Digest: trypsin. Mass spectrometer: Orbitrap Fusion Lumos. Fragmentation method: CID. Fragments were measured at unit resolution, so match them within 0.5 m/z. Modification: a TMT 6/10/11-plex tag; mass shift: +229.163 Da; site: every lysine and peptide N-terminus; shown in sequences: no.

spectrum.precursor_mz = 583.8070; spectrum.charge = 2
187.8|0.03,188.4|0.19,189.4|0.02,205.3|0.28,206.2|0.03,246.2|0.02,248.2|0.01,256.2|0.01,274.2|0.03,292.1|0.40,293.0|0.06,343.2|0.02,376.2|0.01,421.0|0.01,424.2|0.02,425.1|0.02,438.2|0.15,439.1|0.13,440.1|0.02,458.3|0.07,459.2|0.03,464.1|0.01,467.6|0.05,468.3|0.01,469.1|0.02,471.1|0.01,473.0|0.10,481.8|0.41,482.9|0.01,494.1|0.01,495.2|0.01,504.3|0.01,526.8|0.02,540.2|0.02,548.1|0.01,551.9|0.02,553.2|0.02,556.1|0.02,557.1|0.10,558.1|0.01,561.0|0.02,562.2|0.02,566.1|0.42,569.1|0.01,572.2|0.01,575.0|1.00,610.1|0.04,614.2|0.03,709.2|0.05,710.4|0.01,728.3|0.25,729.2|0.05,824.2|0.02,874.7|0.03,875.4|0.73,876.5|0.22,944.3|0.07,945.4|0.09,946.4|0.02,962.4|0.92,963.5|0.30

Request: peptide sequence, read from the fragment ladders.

In neutral form, the 2+ precursor at m/z 583.8070 has a mass of 1165.599 Da.

Beginning at water plus a proton (19.018), read the y ions from the C-terminus:
y2 292.1: +273.1 = a gap, perhaps S + W
y3 439.1: +147.0 = F
y5 610.1: +171.0 = a gap, perhaps G + N
y6 709.2: +99.1 = V
y7 824.2: +115.0 = D
Subtracting the last y ion from MH+: 342.4 = L/I with the terminal +229.16

b series, read from the N-terminus, beginning at a proton (1.007):
b1 343.2: +342.2 = L/I with the terminal +229.16
b2 458.3: +115.1 = D
b3 557.1: +98.8 = V
b4 614.2: +57.1 = G
b5 728.3: +114.1 = N
b6 875.4: +147.1 = F
b7 962.4: +87.0 = S
Last b ion to whole peptide (MH+, less water): 186.2 = W

The peptide comes out as LDVGNFSW, calculated mass 1165.597 Da. The mass differences alone cannot distinguish L from I.

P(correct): 99%
Identified fragments: y2 at 292.1, y3 at 439.1, y5 at 610.1, y6 at 709.2, y7 at 824.2, b1 at 343.2, b2 at 458.3, b3 at 557.1, b4 at 614.2, b5 at 728.3, b6 at 875.4, b7 at 962.4, b7-H2O at 944.3, b7-NH3 at 945.4, prec-H2O^2 at 575.0, b2+i at 459.2, b3+i at 558.1, y6+i at 710.4, b5+i at 729.2, b6+i at 876.5, b7-NH3+i at 946.4, b7+i at 963.5